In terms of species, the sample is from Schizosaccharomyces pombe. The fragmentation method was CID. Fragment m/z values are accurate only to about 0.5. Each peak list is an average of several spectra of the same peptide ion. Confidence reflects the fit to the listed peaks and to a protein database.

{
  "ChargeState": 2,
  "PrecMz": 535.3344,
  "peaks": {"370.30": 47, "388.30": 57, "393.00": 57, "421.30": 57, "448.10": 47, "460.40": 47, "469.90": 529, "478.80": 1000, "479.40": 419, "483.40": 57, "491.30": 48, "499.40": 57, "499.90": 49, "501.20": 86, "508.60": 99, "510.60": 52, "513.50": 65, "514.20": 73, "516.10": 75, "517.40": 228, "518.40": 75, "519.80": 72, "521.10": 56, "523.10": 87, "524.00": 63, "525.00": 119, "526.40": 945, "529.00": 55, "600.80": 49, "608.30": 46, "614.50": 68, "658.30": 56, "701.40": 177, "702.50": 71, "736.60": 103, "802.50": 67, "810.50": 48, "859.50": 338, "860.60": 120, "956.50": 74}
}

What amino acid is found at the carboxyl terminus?
Lysine, K.

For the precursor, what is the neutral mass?
1068.654 Da, the result of (m/z minus 1.00728) times 2.

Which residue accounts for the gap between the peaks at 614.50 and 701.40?
Delta = 86.90; match: serine (S) (residue mass 87.03).

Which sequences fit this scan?
LPGTSLLQIK
Estimated probability: 0.99

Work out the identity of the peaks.
478.80  y(9)^2
526.40  precursor-18^2
469.90  y(9)-18^2
859.50  y(8)
701.40  y(6)
860.60  y(8) iso1
501.20  y(4)
956.50  y(9)
702.50  y(6) iso1
614.50  y(5)
802.50  y(7)
388.30  y(3)
810.50  b(8)
370.30  y(3)-18